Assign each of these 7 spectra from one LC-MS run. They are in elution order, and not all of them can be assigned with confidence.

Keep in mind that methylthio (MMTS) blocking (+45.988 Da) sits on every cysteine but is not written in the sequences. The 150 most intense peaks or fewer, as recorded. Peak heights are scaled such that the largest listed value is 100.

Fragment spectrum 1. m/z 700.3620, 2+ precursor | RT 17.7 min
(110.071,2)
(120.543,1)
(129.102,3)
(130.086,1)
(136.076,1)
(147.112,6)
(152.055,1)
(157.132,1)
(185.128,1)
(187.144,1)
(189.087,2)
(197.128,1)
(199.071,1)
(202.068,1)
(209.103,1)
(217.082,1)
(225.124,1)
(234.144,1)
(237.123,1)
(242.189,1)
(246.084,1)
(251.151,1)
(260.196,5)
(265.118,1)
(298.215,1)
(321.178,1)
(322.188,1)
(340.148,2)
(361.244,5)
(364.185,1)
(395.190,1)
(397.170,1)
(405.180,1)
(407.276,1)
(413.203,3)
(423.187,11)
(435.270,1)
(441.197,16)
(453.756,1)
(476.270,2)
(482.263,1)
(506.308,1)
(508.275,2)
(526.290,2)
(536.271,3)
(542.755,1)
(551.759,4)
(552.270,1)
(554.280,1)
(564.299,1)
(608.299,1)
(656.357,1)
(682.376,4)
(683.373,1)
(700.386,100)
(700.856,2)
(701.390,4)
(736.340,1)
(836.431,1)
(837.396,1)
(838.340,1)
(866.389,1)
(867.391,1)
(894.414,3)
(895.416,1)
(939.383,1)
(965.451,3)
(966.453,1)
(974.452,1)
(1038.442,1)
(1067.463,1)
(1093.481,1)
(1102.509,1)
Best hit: AIIHAGTGN[Deamidated]GSVSSK (prob. 95%)
Peak annotations: 147.11 (y1) | 551.76 (y12(2+)) | 894.41 (y10) | 965.45 (y11) | 129.10 (y1-H2O) | 110.07 (H immonium) | 130.09 (y1-NH3) | 435.27 (b4) | 321.18 (y3) | 1102.51 (y12) | 157.13 (a2) | 564.30 (y6) | 608.30 (y13(2+)) | 736.34 (y8) | 185.13 (b2) | 506.31 (b5) | 895.42 (y10+i) | 542.76 (y12-H2O(2+)) | 837.40 (y9) | 234.14 (y2) | 322.19 (int(IHA)) | 407.28 (a4) | 836.43 (b9) | 966.45 (y11+i) | 298.22 (b3)

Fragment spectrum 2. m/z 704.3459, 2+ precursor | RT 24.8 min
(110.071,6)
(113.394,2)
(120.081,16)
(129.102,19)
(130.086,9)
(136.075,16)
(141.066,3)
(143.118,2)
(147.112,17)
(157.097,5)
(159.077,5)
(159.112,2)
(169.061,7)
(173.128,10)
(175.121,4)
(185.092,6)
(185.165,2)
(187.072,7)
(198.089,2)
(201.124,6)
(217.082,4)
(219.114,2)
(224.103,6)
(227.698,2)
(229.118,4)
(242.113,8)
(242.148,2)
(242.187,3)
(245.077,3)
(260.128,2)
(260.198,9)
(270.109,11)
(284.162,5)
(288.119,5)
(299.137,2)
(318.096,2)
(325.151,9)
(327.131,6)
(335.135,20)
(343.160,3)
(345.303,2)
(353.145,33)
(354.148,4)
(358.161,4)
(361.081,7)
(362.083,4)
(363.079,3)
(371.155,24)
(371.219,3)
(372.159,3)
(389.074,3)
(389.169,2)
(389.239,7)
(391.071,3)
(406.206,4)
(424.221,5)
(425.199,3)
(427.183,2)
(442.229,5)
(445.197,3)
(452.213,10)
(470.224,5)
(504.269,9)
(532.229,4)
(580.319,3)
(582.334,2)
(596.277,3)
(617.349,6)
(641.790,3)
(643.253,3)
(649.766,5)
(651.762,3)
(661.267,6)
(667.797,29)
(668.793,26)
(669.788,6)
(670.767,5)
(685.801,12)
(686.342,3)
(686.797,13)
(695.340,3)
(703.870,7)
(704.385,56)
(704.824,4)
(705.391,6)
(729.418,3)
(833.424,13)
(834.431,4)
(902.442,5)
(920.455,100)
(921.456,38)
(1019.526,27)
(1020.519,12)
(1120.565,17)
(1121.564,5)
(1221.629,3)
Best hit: no reliable match

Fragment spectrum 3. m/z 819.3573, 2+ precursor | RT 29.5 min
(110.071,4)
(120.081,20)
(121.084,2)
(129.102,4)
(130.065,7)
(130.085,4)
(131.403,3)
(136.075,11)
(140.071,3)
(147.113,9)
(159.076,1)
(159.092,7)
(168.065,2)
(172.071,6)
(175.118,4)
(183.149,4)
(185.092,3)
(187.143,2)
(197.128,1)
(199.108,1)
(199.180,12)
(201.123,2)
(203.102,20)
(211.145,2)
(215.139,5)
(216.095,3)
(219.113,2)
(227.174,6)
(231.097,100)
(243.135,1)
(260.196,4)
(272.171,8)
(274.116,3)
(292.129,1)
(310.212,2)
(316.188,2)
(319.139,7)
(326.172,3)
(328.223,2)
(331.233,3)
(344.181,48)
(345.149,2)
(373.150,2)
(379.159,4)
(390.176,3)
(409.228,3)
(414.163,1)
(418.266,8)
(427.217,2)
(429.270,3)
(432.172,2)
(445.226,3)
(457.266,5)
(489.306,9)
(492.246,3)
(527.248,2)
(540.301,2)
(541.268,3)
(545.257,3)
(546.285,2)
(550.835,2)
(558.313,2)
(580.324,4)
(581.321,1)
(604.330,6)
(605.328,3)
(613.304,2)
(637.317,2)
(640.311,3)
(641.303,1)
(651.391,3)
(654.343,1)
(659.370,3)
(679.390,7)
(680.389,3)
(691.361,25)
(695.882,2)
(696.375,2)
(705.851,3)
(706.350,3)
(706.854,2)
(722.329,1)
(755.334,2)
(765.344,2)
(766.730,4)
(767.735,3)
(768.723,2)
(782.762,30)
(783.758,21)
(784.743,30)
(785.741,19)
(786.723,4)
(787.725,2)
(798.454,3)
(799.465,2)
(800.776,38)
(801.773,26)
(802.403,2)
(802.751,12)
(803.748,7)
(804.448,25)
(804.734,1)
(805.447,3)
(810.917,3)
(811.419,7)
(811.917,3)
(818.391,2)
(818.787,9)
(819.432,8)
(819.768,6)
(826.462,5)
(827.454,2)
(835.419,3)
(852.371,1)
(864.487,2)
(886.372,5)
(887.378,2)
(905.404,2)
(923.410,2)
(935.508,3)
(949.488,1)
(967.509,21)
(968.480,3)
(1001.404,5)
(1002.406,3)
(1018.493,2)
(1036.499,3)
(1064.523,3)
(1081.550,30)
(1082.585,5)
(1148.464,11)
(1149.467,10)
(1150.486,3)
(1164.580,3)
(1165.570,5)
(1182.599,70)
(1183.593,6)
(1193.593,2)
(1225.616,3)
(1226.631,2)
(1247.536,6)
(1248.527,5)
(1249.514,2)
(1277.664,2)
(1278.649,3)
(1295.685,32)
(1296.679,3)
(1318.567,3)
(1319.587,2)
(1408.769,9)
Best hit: GNFAVFDMDNTSYR with an M+1 precursor (prob. 85%); anything else (prob. 15%)
Peak annotations: 120.08 (F immonium) | 1148.46 (y9) | 136.08 (Y immonium) | 1149.47 (y9+i) | 319.14 (b3) | 1247.54 (y10) | 172.07 (b2) | 1001.40 (y8) | 886.37 (y7) | 175.12 (y1) | 640.31 (y5) | 390.18 (b4) | 1002.41 (y8+i) | 1318.57 (y11) | 887.38 (y7+i) | 373.15 (b4-NH3) | 121.08 (F immonium+i) | 755.33 (y6)

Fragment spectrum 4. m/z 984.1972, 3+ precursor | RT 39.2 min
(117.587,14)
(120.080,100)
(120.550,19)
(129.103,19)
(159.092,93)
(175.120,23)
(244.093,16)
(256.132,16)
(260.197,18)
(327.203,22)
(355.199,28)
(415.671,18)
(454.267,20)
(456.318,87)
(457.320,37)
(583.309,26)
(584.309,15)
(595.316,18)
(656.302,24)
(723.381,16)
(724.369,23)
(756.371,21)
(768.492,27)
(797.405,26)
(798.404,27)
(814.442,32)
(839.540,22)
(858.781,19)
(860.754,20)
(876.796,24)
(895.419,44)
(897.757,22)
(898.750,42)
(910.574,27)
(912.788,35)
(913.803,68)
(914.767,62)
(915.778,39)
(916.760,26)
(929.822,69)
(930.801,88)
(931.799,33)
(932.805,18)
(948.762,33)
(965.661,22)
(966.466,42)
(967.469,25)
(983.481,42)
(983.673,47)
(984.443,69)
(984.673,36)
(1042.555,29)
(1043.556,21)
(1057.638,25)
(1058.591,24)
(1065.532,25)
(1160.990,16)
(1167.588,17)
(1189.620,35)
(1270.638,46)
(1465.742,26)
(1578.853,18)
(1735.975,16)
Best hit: RAGLTISDIDFFELNEAFAAQALPVLK with an M+1 precursor (prob. 90%)
Peak annotations: 120.08 (F immonium) | 456.32 (y4) | 457.32 (y4+i) | 1189.62 (b11) | 814.44 (b8) | 1042.56 (b10) | 798.40 (b8-NH3+i) | 768.49 (y7) | 910.57 (y9) | 1465.74 (b13) | 797.41 (b8-NH3) | 1057.64 (y10) | 724.37 (b13-H2O(2+)) | 839.54 (y8) | 1043.56 (b10+i) | 129.10 (y1-H2O) | 260.20 (y2) | 595.32 (b11(2+))

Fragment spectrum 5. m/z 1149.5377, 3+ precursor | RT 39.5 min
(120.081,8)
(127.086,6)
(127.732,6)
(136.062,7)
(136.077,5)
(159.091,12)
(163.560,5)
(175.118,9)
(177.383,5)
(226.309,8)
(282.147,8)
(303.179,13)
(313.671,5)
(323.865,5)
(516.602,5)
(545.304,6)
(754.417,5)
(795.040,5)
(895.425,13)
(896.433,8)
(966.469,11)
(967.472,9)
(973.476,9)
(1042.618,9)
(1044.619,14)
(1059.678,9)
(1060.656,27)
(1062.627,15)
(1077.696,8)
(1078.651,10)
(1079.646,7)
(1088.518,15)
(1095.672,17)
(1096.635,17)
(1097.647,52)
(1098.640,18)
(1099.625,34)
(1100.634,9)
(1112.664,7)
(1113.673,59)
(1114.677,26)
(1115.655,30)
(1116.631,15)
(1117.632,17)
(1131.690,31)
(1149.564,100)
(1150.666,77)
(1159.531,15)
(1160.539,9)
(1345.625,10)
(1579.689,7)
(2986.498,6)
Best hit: DMPTTPENIANQVQIDVSFWADNGEQLEQR with an M+1 precursor (prob. 85%); anything else (prob. 15%)
Peak annotations: 1159.53 (y10) | 1088.52 (y9) | 303.18 (y2) | 159.09 (W immonium) | 1345.63 (y11) | 175.12 (y1) | 973.48 (y8) | 1160.54 (y10+i) | 120.08 (F immonium) | 1579.69 (y13) | 545.30 (y4)

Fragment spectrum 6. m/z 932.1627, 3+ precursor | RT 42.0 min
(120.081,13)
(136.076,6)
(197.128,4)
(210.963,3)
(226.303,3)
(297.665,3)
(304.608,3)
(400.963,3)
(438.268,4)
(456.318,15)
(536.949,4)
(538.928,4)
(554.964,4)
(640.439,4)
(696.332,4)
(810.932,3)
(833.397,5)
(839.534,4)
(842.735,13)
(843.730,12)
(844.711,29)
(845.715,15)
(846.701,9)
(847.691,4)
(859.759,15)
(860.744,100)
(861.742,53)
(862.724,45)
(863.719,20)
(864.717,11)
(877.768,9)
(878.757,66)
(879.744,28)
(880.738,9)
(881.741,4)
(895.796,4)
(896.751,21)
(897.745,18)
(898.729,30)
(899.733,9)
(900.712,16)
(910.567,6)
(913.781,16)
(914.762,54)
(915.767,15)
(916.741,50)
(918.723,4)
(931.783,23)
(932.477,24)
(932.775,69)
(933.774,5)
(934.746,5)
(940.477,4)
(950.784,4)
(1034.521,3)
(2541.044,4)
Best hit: AGLTISDIDFFELNEAFAAQALPVLK with an M+1 precursor (prob. 60%); anything else (prob. 40%)
Peak annotations: 456.32 (y4) | 120.08 (F immonium) | 910.57 (y9) | 438.27 (b5-H2O) | 640.44 (y6) | 839.53 (y8)

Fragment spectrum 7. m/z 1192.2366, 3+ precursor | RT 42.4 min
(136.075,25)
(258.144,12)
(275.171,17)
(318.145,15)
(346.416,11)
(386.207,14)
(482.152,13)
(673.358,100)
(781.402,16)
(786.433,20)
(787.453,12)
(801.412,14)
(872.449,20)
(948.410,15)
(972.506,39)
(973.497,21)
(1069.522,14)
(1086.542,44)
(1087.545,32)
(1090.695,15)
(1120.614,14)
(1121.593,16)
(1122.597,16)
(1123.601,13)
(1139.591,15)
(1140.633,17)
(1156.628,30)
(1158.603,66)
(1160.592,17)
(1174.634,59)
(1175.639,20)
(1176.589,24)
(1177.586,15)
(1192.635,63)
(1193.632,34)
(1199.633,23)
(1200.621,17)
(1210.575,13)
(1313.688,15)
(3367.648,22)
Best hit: GYPIEQLAEQSDYLETCYLLLNGELPTAEQK (prob. 90%)
Peak annotations: 673.36 (y6) | 1086.54 (y10) | 972.51 (y9) | 1087.55 (y10+i) | 136.08 (Y immonium) | 1199.63 (y11) | 872.45 (b8) | 786.43 (y7) | 275.17 (y2) | 318.15 (b3) | 801.41 (b7) | 386.21 (y3-H2O) | 1069.52 (y10-NH3) | 258.14 (y2-NH3)

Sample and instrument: The peptides result from digestion with trypsin. Run on Orbitrap Exploris 480, fragmented with HCD.